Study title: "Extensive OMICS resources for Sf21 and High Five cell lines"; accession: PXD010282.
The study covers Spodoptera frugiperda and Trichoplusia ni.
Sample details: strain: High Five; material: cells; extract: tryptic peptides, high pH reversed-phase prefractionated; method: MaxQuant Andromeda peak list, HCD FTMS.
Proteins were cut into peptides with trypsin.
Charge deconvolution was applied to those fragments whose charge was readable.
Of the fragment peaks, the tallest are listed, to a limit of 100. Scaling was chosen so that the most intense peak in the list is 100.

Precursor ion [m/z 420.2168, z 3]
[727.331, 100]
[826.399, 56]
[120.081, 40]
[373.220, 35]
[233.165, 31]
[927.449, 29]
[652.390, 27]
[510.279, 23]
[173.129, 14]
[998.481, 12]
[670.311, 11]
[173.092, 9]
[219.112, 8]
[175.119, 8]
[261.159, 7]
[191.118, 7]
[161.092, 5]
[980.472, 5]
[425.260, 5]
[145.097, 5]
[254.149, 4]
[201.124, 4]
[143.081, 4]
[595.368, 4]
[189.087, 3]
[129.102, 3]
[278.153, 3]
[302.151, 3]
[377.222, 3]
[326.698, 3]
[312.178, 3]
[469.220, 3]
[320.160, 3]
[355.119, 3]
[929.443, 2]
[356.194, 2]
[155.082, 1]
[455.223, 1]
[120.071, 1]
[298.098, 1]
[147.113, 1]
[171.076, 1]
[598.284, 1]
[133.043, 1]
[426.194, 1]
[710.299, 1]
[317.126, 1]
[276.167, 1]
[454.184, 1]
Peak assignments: 175.119 = y1+ +R, 276.167 = y2+ +T, 373.220 = y3+ +P, 510.279 = y4+ +H, 670.311 = y5+ +C(cam), 727.331 = y6+ +G, 826.399 = y7+ +V, 927.449 = y8+ +T, 998.481 = y9+ +A, 261.159 = b2+ +LF, 356.194 = y3-NH3+, 710.299 = y6-NH3+, 455.223 = y8-H2O++, 980.472 = y9-H2O+, 233.165 = a2+, 145.097 = int. AT-CO, 155.082 = int. AT-H2O, 173.092 = int. AT, 173.129 = int. TV-CO, 191.118 = int. FA-CO, 201.124 = int. TV, 219.112 = int. FA, 298.098 = int. C(cam)H, 302.151 = int. FAT-H2O, 317.126 = int. VGC(cam), 320.160 = int. FAT, 355.119 = int. GC(cam)H, 454.184 = int. VGC(cam)H, 120.081 = imm(F), 133.043 = imm(C(cam))
Sequence: LFATVGC(cam)HPTR (very strong, 99%)
Modified residues: carbamidomethylation on C7 | Mass error: -0.2 ppm | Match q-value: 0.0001 | Taxon: Trichoplusia ni | Order not shown by the fragments: L1-F2